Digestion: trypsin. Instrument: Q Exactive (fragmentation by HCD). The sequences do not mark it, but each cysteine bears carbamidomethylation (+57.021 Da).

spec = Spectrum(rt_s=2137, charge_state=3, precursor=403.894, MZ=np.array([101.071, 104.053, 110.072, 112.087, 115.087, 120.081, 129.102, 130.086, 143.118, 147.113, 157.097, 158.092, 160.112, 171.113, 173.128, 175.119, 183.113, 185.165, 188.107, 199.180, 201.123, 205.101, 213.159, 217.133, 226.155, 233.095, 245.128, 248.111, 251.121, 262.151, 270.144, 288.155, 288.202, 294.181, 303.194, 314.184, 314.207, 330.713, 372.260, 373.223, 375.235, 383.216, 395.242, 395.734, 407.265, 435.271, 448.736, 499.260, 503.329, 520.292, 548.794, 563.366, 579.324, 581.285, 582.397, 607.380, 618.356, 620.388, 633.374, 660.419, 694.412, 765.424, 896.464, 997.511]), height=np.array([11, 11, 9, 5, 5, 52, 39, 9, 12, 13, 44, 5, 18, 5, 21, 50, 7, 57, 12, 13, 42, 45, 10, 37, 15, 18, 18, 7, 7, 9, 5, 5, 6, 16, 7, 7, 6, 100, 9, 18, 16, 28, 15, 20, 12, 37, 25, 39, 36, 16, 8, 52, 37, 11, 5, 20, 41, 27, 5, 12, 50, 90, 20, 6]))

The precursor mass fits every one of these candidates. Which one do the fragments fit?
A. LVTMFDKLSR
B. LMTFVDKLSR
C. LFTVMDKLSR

A, i.e. LVTMFDKLSR. Match counts for b and y ions: 14 for A, 7 for B and 6 for C.

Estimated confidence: 99%
Assigned peaks:
104.053	immonium M
112.087	immonium R-NH3
120.081	immonium F
158.092	y_1-NH3
175.119	y_1
185.165	a_2
213.159	b_2
262.151	y_2
314.207	b_3
375.235	y_3
383.216	y_6 2+
448.736	y_7 2+
499.260	y_8 2+
503.329	y_4
548.794	y_9 2+
618.356	y_5
765.424	y_6
896.464	y_7
997.511	y_8